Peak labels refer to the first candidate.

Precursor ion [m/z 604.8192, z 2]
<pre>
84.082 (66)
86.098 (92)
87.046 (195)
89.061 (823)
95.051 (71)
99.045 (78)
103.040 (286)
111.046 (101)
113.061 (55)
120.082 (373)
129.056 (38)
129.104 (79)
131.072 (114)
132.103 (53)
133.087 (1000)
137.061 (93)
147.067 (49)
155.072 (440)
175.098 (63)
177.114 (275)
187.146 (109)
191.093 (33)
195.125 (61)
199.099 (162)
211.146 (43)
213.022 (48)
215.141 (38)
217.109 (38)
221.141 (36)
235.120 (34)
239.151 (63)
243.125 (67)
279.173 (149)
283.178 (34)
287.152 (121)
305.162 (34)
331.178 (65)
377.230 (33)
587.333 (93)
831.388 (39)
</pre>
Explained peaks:
132.10	y1
279.17	y2
215.14	b2
831.39	b8
187.15	a2
86.10	immonium L/I
120.08	immonium F
Best candidate: TLSESANQVFL (0.90)
Modifications: none
Elemental formula: C53H85N13O19
Mass error: +12.7 ppm
Bond coverage: 4 of 10
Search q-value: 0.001
From protein: Ribosomal protein S6 kinase beta-1 (RPS6KB1, P23443)
Residues: 399-409

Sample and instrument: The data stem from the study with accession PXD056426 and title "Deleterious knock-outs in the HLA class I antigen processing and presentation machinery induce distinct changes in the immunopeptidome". In terms of species, the sample is from Homo sapiens. Recorded for this sample: strain: HAP1; material: cultured cells; extract: HLA class I immunopeptides (W6/32 immunoprecipitation). The experiment did not involve protease digestion of the sample. The fragmentation method was HCD, and the measurements were made on Q Exactive HF.